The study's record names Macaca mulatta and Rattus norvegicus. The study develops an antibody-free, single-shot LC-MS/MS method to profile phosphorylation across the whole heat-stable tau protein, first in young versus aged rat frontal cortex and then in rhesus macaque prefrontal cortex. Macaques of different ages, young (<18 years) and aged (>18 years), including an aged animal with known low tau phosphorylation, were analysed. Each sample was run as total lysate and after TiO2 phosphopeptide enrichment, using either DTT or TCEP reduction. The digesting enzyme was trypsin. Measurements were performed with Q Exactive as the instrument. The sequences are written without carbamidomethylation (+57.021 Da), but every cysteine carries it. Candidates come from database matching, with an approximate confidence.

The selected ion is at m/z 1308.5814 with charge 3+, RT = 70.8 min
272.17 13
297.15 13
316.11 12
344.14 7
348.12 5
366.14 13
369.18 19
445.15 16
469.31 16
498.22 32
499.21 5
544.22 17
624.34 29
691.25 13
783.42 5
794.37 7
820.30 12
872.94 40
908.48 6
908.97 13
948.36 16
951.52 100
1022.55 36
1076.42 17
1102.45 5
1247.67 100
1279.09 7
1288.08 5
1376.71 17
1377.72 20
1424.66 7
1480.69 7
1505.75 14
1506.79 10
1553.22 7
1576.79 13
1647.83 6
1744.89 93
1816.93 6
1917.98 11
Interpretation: AEDEVM[Oxidation]EGAQGGEDAATGDSATAPAAEEPQAPAENAPKPK [90%]
Formula: C160H251N45O68S
Theoretical neutral mass: 3922.7287 Da
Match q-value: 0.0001
Observed mass: 3922.722 Da
Residues whose order the peaks leave open: A1-D3, G8-A9, G11-A23, P29-Q30, P32-A33, E34-A36, P37-K40
Identified fragments:
469.31	y4
783.42	y7
951.52	y9
1022.55	y10
1247.67	y12
624.34	y12++
1376.71	y13
1505.75	y14
1576.79	y15
1647.83	y16
1744.89	y17
872.94	y17++
1424.66	y30++
316.11	b3
445.15	b4
544.22	b5
691.25	b6
820.30	b7
948.36	b9
1076.42	b10
297.15	internal PQA
344.14	internal DEV
369.18	internal PAAE
498.22	internal PAAEE
1377.72	y13 13C